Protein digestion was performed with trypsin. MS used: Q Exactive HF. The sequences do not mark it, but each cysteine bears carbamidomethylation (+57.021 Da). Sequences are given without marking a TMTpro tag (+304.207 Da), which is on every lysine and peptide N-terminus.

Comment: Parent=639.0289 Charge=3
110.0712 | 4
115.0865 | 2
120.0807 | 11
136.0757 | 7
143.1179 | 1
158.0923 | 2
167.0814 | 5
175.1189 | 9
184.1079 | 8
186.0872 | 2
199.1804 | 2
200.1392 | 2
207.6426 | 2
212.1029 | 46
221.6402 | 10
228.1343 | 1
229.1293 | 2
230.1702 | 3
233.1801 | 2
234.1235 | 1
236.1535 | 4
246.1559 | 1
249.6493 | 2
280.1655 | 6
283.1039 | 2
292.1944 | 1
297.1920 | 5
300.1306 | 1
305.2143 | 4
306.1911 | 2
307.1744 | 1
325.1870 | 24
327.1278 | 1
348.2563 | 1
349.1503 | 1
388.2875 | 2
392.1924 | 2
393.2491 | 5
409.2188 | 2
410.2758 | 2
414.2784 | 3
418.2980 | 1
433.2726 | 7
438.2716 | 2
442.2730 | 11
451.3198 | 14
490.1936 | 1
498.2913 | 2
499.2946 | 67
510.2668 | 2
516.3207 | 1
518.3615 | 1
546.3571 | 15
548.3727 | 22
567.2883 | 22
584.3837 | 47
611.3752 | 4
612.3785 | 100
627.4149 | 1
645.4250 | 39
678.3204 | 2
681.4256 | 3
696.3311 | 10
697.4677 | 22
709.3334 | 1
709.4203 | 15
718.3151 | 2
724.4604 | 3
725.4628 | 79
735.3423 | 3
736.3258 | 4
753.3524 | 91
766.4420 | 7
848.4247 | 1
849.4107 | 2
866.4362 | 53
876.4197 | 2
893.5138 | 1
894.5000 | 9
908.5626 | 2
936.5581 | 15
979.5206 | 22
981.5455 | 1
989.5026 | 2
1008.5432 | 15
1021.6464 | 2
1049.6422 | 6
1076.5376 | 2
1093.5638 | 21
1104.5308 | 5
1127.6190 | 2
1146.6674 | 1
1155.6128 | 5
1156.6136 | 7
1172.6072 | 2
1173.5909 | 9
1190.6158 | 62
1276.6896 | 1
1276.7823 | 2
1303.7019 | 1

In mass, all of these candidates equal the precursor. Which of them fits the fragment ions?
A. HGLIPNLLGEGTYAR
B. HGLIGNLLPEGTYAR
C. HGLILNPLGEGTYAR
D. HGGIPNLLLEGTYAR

A (HGLIPNLLGEGTYAR).

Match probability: 0.99
Identified fragments:
612.3785 b3
753.3524 y7
725.4628 b4
499.2946 b2
1190.6158 y11
866.4362 y8
584.3837 a3
212.1029 internal PN
325.1870 internal IPN
567.2883 y5
979.5206 y9
697.4677 a4
1093.5638 y10
936.5581 b6
442.2730 b1
221.6402 b1^2
696.3311 y6
175.1189 y1
1173.5909 y11-NH3
184.1079 internal PN-CO
136.0757 Imm-Y
1049.6422 b7
305.2143 cleaved tag
110.0712 Imm-H
736.3258 y7-NH3
414.2784 a1
735.3423 y7-H2O
1076.5376 y10-NH3
392.1924 y3-NH3
229.1293 y2-NH3
438.2716 internal LIPN
200.1392 internal NL-CO
849.4107 y8-NH3
908.5626 a6
158.0923 y1-NH3
409.2188 y3
510.2668 y4
678.3204 y6-H2O
1172.6072 y11-H2O
1021.6464 a7
246.1559 y2
848.4247 y8-H2O
516.3207 b7-H2O^2
1303.7019 y12
228.1343 internal NL
Looks chimeric with: QIYGQNFIPPK (3+), giving y1 451.3198, b2 546.3571, y2 548.3727, y3 645.4250, b3 709.4203, b4 766.4420, b5 894.5000, b6 1008.5432, b7 1155.6128